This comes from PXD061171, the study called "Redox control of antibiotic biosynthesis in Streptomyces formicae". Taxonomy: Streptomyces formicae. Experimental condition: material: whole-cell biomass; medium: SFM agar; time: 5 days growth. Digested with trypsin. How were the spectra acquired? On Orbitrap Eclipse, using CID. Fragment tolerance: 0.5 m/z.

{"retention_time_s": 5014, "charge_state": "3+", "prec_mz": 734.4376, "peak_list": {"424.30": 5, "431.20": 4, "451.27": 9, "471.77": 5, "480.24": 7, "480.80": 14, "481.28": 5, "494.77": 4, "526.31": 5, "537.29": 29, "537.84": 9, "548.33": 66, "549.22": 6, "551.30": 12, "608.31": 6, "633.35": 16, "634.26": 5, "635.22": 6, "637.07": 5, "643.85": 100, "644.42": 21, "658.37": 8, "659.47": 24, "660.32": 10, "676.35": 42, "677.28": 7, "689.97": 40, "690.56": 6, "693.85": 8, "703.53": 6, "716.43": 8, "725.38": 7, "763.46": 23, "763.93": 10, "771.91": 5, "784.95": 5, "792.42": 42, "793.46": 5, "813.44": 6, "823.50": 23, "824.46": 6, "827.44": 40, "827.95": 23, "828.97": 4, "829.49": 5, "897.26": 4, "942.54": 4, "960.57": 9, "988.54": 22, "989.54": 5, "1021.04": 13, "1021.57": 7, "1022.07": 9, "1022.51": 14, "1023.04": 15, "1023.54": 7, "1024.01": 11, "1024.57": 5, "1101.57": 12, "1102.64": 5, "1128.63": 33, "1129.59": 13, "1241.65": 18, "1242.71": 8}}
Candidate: (+304.21)-SQIPVIADIHFQPK(+304.21)
Match confidence: 99%
Next best: nothing close
Modified residues: a TMTpro tag on the N-terminus and a TMTpro tag on K14
Chemical formula: C90[13C]14H167N21[15N]4O26
Calculated mass: 2200.2865 Da
Precursor mass error: +2.0 ppm
Bond coverage: 8 of 13
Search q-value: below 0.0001
Protein's organism: Streptomyces formicae
Identified fragments: y1+ 451.27 | y5++ 480.80 | y6++ 537.29 | y2+ 548.33 | y2+ iso1 549.22 | b3+ 633.35 | b3+ iso1 634.26 | y3-H2O+ 658.37 | y3+ 676.35 | y3+ iso1 677.28 | b10++ 689.97 | b11++ 763.46 | y11++ 784.95 | y4+ 823.50 | y4+ iso1 824.46 | b12++ 827.44 | b5+ 829.49 | y5+ 960.57 | b8+ 1128.63 | b8+ iso1 1129.59 | b9+ or y8-H2O+ 1241.65